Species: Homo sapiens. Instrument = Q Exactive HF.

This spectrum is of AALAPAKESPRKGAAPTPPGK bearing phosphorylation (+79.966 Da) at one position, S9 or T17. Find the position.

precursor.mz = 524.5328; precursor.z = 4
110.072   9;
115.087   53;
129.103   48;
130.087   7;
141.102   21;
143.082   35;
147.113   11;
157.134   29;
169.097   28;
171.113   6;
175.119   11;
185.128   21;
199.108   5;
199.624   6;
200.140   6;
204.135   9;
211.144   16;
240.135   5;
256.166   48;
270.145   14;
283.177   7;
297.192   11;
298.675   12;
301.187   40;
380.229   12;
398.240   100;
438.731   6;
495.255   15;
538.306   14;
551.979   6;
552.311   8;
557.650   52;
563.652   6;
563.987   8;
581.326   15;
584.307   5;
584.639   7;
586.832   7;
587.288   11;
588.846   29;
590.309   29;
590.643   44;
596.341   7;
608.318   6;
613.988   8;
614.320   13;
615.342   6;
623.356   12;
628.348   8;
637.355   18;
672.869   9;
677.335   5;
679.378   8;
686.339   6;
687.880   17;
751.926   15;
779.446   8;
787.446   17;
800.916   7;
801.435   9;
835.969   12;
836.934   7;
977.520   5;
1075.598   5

Site: S9. Peptide: AALAPAKES[+79.9663]PRKGAAPTPPGK. Ion(s) y6++ at 298.675, y12++ at 588.846 and y6 at 596.341: match for S9, no match for T17.

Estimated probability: 0.99
Assignments: a2 115.087 | y1-H2O 129.103 | y1-NH3 130.087 | int(AP-CO) 141.102 | b2 143.082 | y1 147.113 | int(AL-CO) 157.134 | int(AP) 169.097 | int(PT-CO) 171.113 | int(AL) 185.128 | int(PT) 199.108 | y4++ 199.624 | int(AK) 200.140 | y2 204.135 | int(APA) 240.135 | b3 256.166 | int(APT) 270.145 | y3-H2O 283.177 | int(PAK) 297.192 | y6++ 298.675 | y3 301.187 | y4-H2O 380.229 | y4 398.240 | y12++ 588.846 | y17+++ 590.309 | y17+++ M+1 590.643 | y6 596.341 | y18+++ 613.988 | y18+++ M+1 614.320 | y13-H3PO4++ 623.356 | y14-H3PO4++ 687.880 | y15-H3PO4++ 751.926 | y16-H3PO4++ 787.446 | y15++ 800.916 | y17-H3PO4++ 835.969